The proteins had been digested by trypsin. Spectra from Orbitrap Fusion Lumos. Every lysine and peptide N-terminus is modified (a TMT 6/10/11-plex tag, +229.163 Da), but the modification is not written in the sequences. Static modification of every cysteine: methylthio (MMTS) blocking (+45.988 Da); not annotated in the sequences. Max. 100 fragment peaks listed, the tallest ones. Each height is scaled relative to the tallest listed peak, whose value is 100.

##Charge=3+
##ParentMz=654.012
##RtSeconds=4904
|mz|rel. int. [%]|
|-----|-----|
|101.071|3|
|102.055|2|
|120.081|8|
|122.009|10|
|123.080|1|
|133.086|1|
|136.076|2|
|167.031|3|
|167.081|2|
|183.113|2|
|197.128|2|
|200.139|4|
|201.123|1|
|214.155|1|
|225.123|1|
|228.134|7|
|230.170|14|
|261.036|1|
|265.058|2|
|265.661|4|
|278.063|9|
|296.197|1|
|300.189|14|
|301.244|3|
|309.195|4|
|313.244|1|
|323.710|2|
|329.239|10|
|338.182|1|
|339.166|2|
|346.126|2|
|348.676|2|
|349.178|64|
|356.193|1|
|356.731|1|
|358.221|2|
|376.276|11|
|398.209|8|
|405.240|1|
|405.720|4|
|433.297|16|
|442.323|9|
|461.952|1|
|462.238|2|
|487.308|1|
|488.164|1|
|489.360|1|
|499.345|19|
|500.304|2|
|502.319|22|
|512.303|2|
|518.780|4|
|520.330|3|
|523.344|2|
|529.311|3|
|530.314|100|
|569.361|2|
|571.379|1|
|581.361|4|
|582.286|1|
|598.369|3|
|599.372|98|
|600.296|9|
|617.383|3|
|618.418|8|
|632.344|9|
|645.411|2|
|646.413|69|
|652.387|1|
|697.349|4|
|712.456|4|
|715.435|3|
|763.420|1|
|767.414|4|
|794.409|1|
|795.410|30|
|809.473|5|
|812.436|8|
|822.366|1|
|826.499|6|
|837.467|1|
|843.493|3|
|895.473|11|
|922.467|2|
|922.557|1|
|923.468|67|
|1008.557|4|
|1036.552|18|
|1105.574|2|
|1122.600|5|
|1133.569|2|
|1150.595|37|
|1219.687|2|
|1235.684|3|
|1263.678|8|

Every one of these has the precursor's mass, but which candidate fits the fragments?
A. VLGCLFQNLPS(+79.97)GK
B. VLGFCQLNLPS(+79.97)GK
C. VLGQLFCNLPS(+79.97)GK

Answer: B (VLGFCQLNLPS(+79.97)GK). Count of matched b and y ions: 12 for A, 15 for B and 12 for C.

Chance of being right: 0.99
Assigned peaks:
| m/z | ion |
|---|---|
| 101.071 | imm Q |
| 120.081 | imm F |
| 200.139 | internal LN-CO |
| 228.134 | internal LN |
| 230.170 | tag ion |
| 265.058 | internal PS(+79.97) |
| 278.063 | internal CQ |
| 300.189 | y_4-H3PO4(2+) |
| 301.244 | a_1 |
| 329.239 | b_1 |
| 349.178 | y_4(2+) |
| 356.193 | internal QLN |
| 356.731 | y_5-H3PO4(2+) |
| 376.276 | y_1 |
| 405.720 | y_5(2+) |
| 433.297 | y_2 |
| 442.323 | b_2 |
| 499.345 | b_3 |
| 502.319 | y_3-H3PO4 |
| 582.286 | y_3-H2O |
| 599.372 | y_4-H3PO4 |
| 600.296 | y_3 |
| 618.418 | a_4 |
| 646.413 | b_4 |
| 697.349 | y_4 |
| 712.456 | y_5-H3PO4 |
| 767.414 | y_12-H3PO4(2+) |
| 795.410 | b_5 |
| 826.499 | y_6-H3PO4 |
| 895.473 | a_6 |
| 923.468 | b_6 |
| 1008.557 | a_7 |
| 1036.552 | b_7 |
| 1122.600 | a_8 |
| 1133.569 | b_8-NH3 |
| 1150.595 | b_8 |
| 1235.684 | a_9 |
| 1263.678 | b_9 |